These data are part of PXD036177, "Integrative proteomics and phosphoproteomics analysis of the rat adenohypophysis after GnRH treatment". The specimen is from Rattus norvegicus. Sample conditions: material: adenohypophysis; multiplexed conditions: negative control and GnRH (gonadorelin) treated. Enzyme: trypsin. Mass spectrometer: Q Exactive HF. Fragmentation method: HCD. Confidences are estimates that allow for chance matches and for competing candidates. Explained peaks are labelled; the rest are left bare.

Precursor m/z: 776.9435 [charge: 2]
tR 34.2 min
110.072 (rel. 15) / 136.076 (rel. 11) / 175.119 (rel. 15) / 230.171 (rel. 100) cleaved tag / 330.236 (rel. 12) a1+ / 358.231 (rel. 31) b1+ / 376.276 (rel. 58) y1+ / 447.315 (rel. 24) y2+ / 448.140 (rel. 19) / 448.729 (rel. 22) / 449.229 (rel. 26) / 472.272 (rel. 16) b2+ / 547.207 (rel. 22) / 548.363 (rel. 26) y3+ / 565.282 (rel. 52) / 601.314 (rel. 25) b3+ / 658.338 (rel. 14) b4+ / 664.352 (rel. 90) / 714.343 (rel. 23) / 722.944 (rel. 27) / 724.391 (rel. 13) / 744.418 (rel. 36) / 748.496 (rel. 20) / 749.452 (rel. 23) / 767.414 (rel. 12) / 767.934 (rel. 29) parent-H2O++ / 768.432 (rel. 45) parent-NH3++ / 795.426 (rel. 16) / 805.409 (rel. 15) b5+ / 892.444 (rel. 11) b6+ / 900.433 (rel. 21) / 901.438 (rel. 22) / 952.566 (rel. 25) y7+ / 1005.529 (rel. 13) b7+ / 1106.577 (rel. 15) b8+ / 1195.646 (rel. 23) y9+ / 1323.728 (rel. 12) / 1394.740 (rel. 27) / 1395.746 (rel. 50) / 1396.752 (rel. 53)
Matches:
- [TMT6plex]-QNEGFSLTAK[TMT6plex] - 0.99
Modifications: a TMT 6/10/11-plex tag on the N-terminus and a TMT 6/10/11-plex tag on K10
Elemental formula: C63[13C]8H115N15[15N]2O21
Monoisotopic mass: 1551.8663 Da
Explained intensity: 44%
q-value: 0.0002
Protein: Complement C3 (C3, P01026)
Measured neutral mass: 1551.872 Da
Order taken from the database: none